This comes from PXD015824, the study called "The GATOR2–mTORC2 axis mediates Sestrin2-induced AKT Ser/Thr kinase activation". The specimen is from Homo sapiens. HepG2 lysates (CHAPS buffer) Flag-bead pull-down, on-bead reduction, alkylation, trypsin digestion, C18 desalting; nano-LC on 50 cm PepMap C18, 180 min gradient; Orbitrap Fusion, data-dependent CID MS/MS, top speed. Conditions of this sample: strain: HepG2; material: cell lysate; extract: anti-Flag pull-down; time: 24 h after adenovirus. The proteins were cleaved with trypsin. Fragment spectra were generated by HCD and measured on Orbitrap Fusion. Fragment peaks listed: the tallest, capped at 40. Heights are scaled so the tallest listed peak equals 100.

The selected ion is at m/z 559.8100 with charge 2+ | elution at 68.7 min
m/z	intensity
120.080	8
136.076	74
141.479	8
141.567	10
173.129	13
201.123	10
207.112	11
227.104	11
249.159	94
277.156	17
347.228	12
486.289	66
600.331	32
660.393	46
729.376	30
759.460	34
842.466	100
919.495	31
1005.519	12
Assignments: y4 at 486.289 | y5 +N at 600.331 | y6 +E at 729.376 | y7 +L at 842.466 | y8 +Y at 1005.519 | b2 +LY at 277.156 | a2 at 249.159 | internal-PE at 227.104 | imm(Y) at 136.076
Proposed sequence: LYLENPEIK, probability 99%
Modifications: none
Elemental formula: C52H83N11O16
Precursor error: +3.1 ppm
Matched intensity: 71%
Cleavages seen: 5 of 8
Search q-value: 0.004
Source protein: Protein-glutamine gamma-glutamyltransferase 2 (TGM2, P21980)
Stretches of unproven order: P6-K9